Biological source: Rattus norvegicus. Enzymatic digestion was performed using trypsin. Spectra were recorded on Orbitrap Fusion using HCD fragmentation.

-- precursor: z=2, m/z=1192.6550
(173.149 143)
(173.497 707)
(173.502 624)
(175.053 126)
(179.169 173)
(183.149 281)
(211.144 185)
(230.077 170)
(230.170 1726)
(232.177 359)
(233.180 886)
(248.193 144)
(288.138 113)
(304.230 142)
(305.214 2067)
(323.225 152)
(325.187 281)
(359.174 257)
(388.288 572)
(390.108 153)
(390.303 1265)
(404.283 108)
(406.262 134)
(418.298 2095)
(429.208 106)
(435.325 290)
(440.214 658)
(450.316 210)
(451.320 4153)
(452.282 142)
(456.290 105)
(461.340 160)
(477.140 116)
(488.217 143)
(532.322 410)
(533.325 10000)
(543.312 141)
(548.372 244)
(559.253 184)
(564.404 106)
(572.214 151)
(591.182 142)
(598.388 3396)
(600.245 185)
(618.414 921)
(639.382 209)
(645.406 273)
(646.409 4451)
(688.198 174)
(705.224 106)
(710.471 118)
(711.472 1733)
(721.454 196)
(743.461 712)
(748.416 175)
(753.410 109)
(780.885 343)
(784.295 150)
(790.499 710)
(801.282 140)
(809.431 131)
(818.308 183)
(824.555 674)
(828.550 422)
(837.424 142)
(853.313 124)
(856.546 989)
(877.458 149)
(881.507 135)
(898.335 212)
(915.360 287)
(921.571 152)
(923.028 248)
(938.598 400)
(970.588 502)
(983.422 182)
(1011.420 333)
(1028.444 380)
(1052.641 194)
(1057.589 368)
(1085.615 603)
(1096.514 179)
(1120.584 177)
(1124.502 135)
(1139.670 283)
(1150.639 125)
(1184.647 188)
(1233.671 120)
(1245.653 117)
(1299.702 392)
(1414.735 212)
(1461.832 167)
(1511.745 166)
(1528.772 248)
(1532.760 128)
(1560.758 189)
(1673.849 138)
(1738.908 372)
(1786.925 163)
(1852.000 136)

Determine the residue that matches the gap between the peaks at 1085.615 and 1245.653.
The peaks are 160.038 apart, matching cysteine (C) with carbamidomethylation with residue mass 160.031.

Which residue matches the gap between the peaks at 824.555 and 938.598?
The gap is 114.043, which matches asparagine (N), residue mass 114.043.

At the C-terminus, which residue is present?
Lysine, written K.

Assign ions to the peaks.
mz,ion
451.320,y1
598.388,y2
711.472,y3
824.555,y4
938.598,y5
1052.641,y6
1139.670,y7
1299.702,y8
1414.735,y9
1528.772,y10
1738.908,y12
1852.000,y13
418.298,b1
533.325,b2
646.409,b3
743.461,b4
856.546,b5
970.588,b6
1085.615,b7
1245.653,b8
1560.758,b11
1673.849,b12
1786.925,b13
921.571,y5-17
1511.745,y10-17
390.303,a1
618.414,a3
828.550,a5
1532.760,a11
183.149,int LP-28
211.144,int LP
230.077,int ND
325.187,int PIN
390.108,int NDC(+57.02)
429.208,int SNNL
440.214,int PIND
477.140,int NDC(+57.02)S
600.245,int PINDC(+57.02)
305.214,cleaved tag

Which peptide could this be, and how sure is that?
{"(+304.21)-LDLPINDC(+57.02)SNNLLFK(+304.21)": "99%"}